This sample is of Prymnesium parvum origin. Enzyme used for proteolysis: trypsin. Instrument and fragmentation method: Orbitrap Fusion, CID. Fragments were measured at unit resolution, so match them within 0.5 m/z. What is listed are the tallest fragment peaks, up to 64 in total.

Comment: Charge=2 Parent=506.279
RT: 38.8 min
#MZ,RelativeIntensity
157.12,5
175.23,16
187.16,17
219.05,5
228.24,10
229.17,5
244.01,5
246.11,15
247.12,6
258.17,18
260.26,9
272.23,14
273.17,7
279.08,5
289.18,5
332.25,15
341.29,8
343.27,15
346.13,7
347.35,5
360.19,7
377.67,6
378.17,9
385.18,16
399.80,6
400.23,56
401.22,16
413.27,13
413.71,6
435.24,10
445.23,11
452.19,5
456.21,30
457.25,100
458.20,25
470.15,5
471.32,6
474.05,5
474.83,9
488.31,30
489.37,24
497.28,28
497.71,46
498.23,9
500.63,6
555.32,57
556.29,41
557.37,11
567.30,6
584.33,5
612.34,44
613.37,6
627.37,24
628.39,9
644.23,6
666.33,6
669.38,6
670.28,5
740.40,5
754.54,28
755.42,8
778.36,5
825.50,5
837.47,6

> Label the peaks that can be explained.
[(157.12, "y(1)-H2O"), (175.23, "y(1)"), (228.24, "y(2)-H2O"), (246.11, "y(2)"), (272.23, "b(3)"), (343.27, "y(3)"), (385.18, "b(4)"), (400.23, "y(4)"), (401.22, "y(4) M+1"), (435.24, "y(9)++"), (456.21, "b(5)"), (457.25, "y(5)"), (458.20, "y(5) M+1"), (497.71, "p-H2O++"), (555.32, "b(6)"), (556.29, "y(6)"), (557.37, "y(6) M+1"), (584.33, "a(7)"), (612.34, "b(7)"), (613.37, "b(7) M+1"), (627.37, "y(7)"), (628.39, "y(7) M+1"), (669.38, "b(8)"), (740.40, "y(8)"), (837.47, "b(10)")]

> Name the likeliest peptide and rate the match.
AAELAVGGPAR, confident